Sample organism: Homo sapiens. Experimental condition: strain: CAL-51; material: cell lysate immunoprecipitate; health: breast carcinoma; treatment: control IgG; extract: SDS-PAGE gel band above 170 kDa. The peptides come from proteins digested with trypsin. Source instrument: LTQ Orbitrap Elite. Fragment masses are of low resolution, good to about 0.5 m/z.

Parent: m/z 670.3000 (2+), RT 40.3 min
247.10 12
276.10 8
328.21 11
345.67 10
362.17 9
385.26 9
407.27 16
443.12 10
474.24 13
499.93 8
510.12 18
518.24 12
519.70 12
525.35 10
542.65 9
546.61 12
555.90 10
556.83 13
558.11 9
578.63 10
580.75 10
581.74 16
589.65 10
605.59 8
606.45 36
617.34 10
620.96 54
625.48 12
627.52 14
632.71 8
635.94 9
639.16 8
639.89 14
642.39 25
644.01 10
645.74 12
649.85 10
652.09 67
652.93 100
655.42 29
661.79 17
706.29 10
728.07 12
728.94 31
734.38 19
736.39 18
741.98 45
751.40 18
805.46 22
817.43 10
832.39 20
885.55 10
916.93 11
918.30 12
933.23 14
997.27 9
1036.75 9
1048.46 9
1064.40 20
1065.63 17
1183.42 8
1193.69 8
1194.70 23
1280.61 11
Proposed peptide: RSTEMEAQMEK
Certainty: 0.99
Formula: C52H90N16O21S2; Calculated monoisotopic mass: 1338.5908 Da; Error: -4.0 ppm; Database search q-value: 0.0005; Measured neutral mass: 1338.585 Da; Order taken from the database: S2-E4
Peak identities: 276.10 is y2 | 328.21 is b3-NH3 | 407.27 is y3 | 474.24 is b4 | 518.24 is y4-NH3 | 605.59 is b5 | 606.45 is y5 | 734.38 is b6 | 805.46 is b7 | 1064.40 is b9 | 1183.42 is y10 | 1193.69 is b10